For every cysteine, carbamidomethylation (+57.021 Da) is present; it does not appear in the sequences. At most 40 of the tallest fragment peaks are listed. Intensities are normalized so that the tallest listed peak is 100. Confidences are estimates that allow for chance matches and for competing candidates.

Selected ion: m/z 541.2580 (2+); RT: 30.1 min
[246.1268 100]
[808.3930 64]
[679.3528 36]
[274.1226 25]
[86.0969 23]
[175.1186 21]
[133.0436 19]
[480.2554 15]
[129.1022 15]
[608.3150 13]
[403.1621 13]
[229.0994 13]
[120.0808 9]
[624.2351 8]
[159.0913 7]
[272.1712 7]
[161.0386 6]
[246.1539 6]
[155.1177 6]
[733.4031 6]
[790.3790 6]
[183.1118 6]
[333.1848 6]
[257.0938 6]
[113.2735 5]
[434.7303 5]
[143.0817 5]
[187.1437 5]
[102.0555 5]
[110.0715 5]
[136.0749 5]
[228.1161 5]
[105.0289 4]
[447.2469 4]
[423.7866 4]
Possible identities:
1. CLEAQFSAR 0.99
Modifications: only the fixed ones
Monoisotopic mass: 1080.5022 Da
Explained intensity: 74%
Cleavages seen: 7 of 8
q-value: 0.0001
From protein: STI1 domain-containing protein (ASPBRDRAFT_420389, A0A1L9U4F9)
Protein positions: 371-379
Taxon: Aspergillus brasiliensis
Observed mass: 1080.501 Da
Residues whose order the peaks leave open: C1-L2
Peak annotations:
  86.0969 imm. L/I
  102.0555 imm. E
  120.0808 imm. F
  133.0436 a1
  175.1186 y1
  246.1268 a2
  246.1539 y2
  274.1226 b2
  333.1848 y3
  403.1621 b3
  480.2554 y4
  608.3150 y5
  679.3528 y6
  790.3790 y7-H2O
  808.3930 y7

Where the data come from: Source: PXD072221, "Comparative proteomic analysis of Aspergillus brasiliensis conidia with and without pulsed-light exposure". In terms of species, the sample is from Aspergillus brasiliensis CBS 101740. Sample details: strain: CBS 101740; material: conidia; treatment: untreated control; dose: 0 J/cm2. The proteins had been digested by trypsin. Instrument for these spectra: Q Exactive HF.